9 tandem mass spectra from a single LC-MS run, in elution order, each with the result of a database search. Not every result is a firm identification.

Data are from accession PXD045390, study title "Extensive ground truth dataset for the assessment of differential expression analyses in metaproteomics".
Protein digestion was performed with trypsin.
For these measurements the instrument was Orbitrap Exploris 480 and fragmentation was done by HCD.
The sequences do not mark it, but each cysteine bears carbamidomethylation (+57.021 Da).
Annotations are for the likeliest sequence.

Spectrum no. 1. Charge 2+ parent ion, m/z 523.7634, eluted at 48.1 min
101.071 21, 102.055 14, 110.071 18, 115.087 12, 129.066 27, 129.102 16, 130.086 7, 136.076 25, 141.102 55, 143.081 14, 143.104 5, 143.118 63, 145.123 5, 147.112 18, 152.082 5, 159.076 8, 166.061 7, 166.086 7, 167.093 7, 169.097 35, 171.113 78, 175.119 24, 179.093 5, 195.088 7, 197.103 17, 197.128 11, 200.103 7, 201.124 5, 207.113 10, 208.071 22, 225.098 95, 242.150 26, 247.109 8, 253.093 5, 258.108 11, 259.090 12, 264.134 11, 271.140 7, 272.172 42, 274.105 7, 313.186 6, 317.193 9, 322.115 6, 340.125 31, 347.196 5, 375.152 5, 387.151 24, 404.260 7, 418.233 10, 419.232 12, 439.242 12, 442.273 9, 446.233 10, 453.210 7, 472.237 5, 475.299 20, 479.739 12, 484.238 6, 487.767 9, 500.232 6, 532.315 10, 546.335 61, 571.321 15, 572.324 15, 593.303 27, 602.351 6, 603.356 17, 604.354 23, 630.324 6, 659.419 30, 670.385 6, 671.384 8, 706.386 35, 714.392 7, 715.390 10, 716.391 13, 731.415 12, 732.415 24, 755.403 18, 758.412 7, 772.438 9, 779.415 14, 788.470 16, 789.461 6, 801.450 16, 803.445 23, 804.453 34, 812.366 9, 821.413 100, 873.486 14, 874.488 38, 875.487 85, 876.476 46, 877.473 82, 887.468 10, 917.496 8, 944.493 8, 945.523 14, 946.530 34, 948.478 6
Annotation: y1 175.119, y3 317.193, y4 446.233, y5 593.303, y6 706.386, y7 821.413, y8 2+ 479.739, b2 225.098, b3 340.125, b4 453.210, b3-H2O 322.115, a2 197.103, immonium E 102.055, immonium H 110.071
Candidate sequences:
1) SHDLFEAAR picked at isotope +1, probable, 90%
Molecular formula: C45H68N14O15
Calculated monoisotopic mass: 1044.4989 Da
Backbone bonds with an ion: 7 of 8
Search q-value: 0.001

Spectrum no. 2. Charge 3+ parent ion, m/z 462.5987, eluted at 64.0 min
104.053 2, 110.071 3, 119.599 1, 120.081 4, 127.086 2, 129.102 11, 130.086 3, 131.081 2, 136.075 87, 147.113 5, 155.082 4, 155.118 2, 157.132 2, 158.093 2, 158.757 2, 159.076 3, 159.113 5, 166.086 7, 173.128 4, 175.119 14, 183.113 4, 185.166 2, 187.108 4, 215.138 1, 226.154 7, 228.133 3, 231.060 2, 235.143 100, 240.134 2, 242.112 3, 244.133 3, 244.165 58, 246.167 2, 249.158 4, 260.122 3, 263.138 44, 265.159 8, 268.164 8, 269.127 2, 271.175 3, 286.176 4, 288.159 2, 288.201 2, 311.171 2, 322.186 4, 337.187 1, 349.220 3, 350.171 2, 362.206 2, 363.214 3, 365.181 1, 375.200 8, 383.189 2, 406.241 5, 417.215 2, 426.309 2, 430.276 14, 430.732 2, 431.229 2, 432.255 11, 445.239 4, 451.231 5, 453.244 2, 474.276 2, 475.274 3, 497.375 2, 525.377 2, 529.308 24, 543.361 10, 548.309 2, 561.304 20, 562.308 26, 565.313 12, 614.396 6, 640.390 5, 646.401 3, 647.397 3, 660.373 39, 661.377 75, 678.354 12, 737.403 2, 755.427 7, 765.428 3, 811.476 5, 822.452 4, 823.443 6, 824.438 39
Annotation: y1 175.119, y4 432.255, y5 529.308, y5 2+ 265.159, b4 426.309, b5 525.377, b7 755.427, y1-NH3 158.093
Candidate sequences:
1) KLALVDDTPGVTR picked at isotope +1, likely, 65%

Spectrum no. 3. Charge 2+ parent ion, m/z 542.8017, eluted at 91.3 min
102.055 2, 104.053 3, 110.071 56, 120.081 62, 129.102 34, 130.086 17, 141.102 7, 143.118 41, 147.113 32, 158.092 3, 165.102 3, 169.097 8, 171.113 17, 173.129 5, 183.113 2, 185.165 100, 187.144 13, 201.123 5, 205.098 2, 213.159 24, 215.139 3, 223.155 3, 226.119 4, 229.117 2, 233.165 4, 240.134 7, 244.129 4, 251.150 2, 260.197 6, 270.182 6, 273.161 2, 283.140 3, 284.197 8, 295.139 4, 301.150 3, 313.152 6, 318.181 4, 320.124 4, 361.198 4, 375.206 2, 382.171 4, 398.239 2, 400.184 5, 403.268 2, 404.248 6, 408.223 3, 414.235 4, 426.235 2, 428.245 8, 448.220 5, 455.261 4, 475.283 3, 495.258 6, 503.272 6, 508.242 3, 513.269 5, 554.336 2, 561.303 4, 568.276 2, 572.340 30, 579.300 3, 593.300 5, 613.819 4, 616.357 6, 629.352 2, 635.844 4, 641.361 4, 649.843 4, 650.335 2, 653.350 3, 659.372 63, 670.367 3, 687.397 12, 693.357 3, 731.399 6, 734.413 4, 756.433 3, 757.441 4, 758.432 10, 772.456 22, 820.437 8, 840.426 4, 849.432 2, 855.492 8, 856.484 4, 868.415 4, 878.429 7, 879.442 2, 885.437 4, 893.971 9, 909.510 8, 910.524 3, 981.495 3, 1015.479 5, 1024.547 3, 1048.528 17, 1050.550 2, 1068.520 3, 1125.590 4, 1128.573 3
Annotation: y4 503.272, y5 616.357, y6 687.397, y7 758.432, y8 855.492, y8 2+ 428.245, b2 229.117, y1-NH3 158.092, y6-NH3 670.367, b8-H2O 820.437, a2 201.123
Candidate sequences:
1) LDPAAIAWAR picked at isotope +1, likely, 75%

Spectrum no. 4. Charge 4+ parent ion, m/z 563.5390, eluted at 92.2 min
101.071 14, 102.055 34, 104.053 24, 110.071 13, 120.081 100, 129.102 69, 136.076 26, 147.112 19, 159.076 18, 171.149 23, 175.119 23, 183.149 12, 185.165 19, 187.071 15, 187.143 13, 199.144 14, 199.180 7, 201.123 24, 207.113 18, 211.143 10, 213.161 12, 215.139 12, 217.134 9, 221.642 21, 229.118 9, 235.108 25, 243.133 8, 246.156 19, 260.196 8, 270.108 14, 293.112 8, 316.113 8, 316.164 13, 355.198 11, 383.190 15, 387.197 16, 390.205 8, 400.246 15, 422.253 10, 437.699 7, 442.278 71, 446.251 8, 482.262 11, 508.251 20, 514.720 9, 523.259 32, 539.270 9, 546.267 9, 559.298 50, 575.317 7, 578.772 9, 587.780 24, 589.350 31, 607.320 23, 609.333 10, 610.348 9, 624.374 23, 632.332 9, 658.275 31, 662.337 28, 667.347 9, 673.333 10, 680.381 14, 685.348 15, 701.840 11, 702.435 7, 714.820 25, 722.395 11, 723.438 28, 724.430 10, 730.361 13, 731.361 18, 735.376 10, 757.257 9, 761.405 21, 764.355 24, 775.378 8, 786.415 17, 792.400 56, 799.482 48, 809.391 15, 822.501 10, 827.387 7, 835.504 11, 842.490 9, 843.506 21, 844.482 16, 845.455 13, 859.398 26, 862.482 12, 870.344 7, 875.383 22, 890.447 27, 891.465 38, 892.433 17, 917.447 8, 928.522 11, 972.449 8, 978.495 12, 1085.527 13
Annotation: y1 175.119, y4 559.298, y8 2+ 514.720, y11 2+ 658.275, y12 2+ 714.820, y13 2+ 764.355, b6 624.374, b7 723.438, b8 822.501, b13 2+ 680.381, immonium H 110.071
Candidate sequences:
1) LKPGDLVVLTADHGCDPTWR picked at isotope +1, probable, 90%
Molecular formula: C99H156N28O30S
Calculated monoisotopic mass: 2249.1263 Da
Backbone bonds with an ion: 8 of 19
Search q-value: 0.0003

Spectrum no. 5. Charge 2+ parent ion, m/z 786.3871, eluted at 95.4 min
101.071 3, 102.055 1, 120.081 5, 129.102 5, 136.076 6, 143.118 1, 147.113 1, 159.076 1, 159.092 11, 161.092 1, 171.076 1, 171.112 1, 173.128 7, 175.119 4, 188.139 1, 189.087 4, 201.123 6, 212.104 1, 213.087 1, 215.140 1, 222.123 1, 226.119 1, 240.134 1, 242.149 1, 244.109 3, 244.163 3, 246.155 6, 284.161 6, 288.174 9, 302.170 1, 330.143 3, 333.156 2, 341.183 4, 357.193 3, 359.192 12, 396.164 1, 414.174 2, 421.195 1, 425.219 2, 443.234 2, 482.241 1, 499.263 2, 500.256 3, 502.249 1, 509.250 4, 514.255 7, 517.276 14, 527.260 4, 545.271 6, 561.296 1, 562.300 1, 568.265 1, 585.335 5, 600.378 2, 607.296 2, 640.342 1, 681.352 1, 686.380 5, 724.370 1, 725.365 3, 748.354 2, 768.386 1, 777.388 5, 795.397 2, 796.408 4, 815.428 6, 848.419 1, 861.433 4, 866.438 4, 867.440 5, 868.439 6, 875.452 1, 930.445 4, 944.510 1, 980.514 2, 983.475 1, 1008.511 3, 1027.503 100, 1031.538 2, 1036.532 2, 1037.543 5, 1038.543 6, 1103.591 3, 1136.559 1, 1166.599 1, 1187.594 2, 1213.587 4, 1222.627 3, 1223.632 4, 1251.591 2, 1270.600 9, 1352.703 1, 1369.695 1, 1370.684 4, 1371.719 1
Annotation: y1 175.119, y2 246.155, y5 585.335, y6 686.380, y7 815.428, y8 930.445, y9 1027.503, y9 2+ 514.255, y10 1213.587, y10 2+ 607.296, y11 1270.600, b2 189.087, b3 302.170, b4 359.192, b5 545.271, b2-H2O 171.076, b3-H2O 284.161, b4-H2O 341.183, b5-H2O 527.260, a2 161.092, a5 517.276, precursor-H2O 2+ 777.388, int LG-CO 143.118, int LG 171.112, int PD 213.087, int TL 215.140, int GW 244.109, int LGW 357.193, immonium E 102.055, immonium W 159.092
Candidate sequences:
1) STLGWPDETPELAR, confident, 99%
Molecular formula: C69H106N18O24
Calculated monoisotopic mass: 1570.7627 Da
Mass error: -2.0 ppm
Backbone bonds with an ion: 10 of 13
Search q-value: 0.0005

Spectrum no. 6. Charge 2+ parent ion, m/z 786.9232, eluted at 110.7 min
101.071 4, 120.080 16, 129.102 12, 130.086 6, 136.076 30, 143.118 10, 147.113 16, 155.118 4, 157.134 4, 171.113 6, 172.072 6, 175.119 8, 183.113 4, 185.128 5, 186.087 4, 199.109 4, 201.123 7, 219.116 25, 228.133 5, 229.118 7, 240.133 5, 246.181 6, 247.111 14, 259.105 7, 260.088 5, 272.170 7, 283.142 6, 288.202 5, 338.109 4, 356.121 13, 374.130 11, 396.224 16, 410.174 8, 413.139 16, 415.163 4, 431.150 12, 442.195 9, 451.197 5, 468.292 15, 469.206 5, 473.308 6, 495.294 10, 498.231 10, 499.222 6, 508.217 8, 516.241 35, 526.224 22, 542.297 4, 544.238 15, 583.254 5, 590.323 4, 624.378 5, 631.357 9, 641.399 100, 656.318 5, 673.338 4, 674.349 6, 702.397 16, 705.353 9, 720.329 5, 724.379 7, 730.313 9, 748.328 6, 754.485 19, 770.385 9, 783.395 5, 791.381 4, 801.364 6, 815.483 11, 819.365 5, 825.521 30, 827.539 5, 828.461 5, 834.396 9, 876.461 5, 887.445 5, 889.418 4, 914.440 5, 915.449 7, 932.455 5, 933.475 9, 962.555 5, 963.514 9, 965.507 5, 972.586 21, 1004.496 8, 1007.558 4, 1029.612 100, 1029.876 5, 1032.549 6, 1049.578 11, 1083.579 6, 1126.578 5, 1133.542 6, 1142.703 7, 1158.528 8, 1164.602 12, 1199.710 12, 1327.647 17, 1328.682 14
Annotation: y1 147.113, y2 246.181, y4 473.308, y6 641.399, y7 754.485, y8 825.521, y9 972.586, y10 1029.612, y11 1142.703, y12 1199.710, b3 172.072, b4 259.105, b5 374.130, b6 431.150, b7 544.238, b9 748.328, b10 819.365, b11 932.455, y1-H2O 129.102, y1-NH3 130.086, y6-NH3 624.378, b5-H2O 356.121, b6-H2O 413.139, b7-H2O 526.224, b8-H2O 583.254, b9-H2O 730.313, b10-H2O 801.364, b11-H2O 914.440, a7 516.241, a9 720.329, int GI-CO 143.118, int AI-CO 157.134, int GI 171.113, int AI 185.128, int AN 186.087, int NL 228.133, int GSN[Deamidated] 260.088, int PAN 283.142, int IPAN 396.224, int PANLV 495.294, immonium F 120.080
Candidate sequences:
1) GGGSN[Deamidated]GIGFAIPANLVK, probable, 95%
Molecular formula: C70H113N19O22
Calculated monoisotopic mass: 1571.8308 Da
Mass error: +0.7 ppm
Backbone bonds with an ion: 12 of 16
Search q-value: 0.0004

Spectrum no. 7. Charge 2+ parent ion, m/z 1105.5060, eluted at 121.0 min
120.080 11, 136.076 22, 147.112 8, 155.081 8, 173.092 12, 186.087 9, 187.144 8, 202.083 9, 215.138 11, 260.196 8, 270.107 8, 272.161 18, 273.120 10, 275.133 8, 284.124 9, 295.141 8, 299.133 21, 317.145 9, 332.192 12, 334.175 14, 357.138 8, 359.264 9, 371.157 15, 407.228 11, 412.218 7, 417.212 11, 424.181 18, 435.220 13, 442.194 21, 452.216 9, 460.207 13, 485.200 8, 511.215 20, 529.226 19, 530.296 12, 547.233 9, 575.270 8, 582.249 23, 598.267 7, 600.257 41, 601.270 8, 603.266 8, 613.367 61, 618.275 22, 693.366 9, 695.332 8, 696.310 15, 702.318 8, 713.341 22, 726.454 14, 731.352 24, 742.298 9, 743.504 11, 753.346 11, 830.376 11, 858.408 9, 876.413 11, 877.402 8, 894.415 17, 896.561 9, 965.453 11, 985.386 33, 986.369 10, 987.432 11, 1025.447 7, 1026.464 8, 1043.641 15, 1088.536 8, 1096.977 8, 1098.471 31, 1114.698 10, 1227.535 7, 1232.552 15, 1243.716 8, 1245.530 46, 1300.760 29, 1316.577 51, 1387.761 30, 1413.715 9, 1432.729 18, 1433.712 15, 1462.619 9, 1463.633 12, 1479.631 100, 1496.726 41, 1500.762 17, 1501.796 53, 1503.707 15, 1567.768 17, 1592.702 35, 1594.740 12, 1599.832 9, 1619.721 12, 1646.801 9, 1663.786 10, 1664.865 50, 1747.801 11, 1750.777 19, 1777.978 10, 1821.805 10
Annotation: y3 275.133, y7 742.298, y9 985.386, y10 1098.471, y11 1245.530, y12 1316.577, y13 1479.631, y14 1592.702, y15 1663.786, y16 1750.777, y17 1821.805, b2 173.092, b5 460.207, b6 547.233, b7 618.275, b8 731.352, b9 894.415, b10 965.453, b15 1619.721, b16 1747.801, y11-H2O 1227.535, y13-NH3 1462.619, b2-H2O 155.081, b3-H2O 284.124, b4-H2O 371.157, b5-H2O 442.194, b6-H2O 529.226, b7-H2O 600.257, b8-H2O 713.341, b9-H2O 876.413, precursor-NH3 2+ 1096.977, int NA 186.087, int SN 202.083, int SAI 272.161, int SNA 273.120, int QTS-H2O 299.133, int QTS 317.145, int SAIY 435.220, immonium F 120.080, immonium Y 136.076, y13-NH3 M+1 1463.633
Candidate sequences:
1) ATESASAIYAFLNEEQTSNAA, carrying a sodium ion in place of a proton (+21.982 Da) at an undetermined site, probable, 90%

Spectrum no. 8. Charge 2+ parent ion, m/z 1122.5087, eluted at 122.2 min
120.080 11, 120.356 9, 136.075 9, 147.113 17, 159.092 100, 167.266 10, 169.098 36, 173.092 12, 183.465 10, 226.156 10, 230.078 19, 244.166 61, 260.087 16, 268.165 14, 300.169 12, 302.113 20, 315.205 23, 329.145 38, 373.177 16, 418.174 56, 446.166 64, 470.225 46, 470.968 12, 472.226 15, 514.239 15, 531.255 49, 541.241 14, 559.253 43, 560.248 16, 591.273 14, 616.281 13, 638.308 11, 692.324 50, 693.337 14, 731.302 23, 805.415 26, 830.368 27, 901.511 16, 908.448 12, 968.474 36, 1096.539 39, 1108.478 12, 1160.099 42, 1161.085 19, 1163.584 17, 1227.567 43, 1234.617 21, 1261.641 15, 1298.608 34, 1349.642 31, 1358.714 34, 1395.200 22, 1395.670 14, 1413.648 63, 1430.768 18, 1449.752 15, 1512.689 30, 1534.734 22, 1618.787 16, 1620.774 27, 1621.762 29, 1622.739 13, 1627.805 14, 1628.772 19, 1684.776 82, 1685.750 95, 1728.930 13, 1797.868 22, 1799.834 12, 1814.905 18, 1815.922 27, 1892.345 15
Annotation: y1 147.113, y2 244.166, y3 315.205, y5 591.273, y6 692.324, y7 805.415, y8 968.474, y9 1096.539, y10 1227.567, y11 1298.608, y12 1413.648, y13 1512.689, y15 1684.776, y16 1797.868, b3 260.087, b4 446.166, b5 559.253, b6 616.281, b7 731.302, b8 830.368, y2-H2O 226.156, y10-CH4SO 1163.584, y11-CH4SO 1234.617, y12-CH4SO 1349.642, b5-H2O 541.241, a4 418.174, a5 531.255, int AP 169.098, int WL 300.169, int DW 302.113, immonium Y 136.075, immonium W 159.092
Candidate sequences:
1) GSDWLGDVDAMQYLTM[Oxidation]EAPK picked at isotope +1, confident, 99%
Molecular formula: C97H147N23O34S2
Calculated monoisotopic mass: 2241.9922 Da
Backbone bonds with an ion: 16 of 19
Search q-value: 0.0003

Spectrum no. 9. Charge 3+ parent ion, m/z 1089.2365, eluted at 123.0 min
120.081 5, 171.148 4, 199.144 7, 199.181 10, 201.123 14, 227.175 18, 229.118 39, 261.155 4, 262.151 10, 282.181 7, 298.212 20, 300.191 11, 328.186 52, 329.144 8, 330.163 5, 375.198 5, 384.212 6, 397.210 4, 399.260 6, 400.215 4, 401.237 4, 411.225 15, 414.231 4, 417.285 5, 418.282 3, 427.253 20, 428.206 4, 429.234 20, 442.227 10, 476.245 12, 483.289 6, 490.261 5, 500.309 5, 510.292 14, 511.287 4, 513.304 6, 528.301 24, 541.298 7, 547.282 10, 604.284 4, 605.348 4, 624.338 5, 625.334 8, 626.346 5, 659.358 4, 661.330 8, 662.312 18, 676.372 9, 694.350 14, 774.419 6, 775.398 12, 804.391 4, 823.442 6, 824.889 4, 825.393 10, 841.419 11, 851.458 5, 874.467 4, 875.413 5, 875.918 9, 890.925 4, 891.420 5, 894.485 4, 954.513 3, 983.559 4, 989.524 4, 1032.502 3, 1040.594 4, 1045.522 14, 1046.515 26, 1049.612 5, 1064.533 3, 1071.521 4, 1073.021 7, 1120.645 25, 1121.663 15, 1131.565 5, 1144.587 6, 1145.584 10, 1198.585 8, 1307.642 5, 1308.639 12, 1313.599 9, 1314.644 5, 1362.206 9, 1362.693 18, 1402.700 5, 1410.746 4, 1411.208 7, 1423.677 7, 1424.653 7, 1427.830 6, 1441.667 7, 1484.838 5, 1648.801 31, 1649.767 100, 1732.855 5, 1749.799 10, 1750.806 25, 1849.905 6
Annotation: y2 261.155, y3 375.198, y4 476.245, y5 547.282, y6 694.350, y7 841.419, y8 954.513, y10 1198.585, y11 1313.599, y12 1441.667, y15 2+ 890.925, y19 2+ 1073.021, b2 227.175, b3 298.212, b10 1049.612, b11 1120.645, b14 1427.830, b15 1484.838, a2 199.181, int GPLE 397.210, immonium F 120.081, y15 2+ M+1 891.420
Candidate sequences:
1) LLAFPTVAHVAPPIGPLEQDDELFFATNNK picked at isotope +1, possible, 50%
2) LIAFPTVAHVAPPIGPLEQDDELFFATNNK picked at isotope +1, possible, 50%
The I/L forms fit the peaks equally well.